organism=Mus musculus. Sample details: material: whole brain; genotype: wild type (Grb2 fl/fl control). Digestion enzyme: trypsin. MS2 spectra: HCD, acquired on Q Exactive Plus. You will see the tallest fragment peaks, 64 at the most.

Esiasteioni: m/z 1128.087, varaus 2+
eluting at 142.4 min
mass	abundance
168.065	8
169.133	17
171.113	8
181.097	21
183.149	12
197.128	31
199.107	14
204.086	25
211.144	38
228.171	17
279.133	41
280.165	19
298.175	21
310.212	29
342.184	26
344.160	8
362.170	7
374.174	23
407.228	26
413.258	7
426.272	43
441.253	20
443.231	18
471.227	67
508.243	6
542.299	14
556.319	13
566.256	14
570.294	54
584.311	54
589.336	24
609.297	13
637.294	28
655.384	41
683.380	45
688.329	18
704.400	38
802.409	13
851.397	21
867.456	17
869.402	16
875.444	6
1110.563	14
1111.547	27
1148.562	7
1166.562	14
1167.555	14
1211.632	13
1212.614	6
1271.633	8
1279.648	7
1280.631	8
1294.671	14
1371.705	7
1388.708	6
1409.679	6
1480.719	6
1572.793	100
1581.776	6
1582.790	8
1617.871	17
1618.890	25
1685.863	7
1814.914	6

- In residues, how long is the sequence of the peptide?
  Peptide length = 20 residues.

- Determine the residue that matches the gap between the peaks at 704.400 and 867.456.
  Measured gap 163.056 versus residue mass 163.063: a match to tyrosine (Y).

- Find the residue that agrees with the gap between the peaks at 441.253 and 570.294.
  A difference of 129.041 is observed; it matches glutamate (E), residue mass 129.043.

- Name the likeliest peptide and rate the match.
    VPLMELPTYTGSVYPTVKPY - 0.99

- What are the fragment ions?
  {"279.133": "y2 +PY", "407.228": "y3 +K", "704.400": "y6 +PTV", "867.456": "y7 +Y", "1211.632": "y11", "1572.793": "y14 +PTY", "1685.863": "y15 +L", "1814.914": "y16 +E", "197.128": "b2 +VP", "310.212": "b3 +L", "441.253": "b4 +M", "570.294": "b5 +E", "683.380": "b6 +L", "1388.708": "b13", "589.336": "y5-H2O", "1271.633": "b12-H2O", "169.133": "a2", "413.258": "a4", "542.299": "a5", "655.384": "a6", "280.165": "PTV-H2O internal", "298.175": "PTV internal", "342.184": "PLM internal", "344.160": "PTY-H2O internal", "362.170": "PTY internal", "374.174": "LME internal", "426.272": "PTVK internal", "471.227": "PLME internal", "584.311": "PLMEL internal"}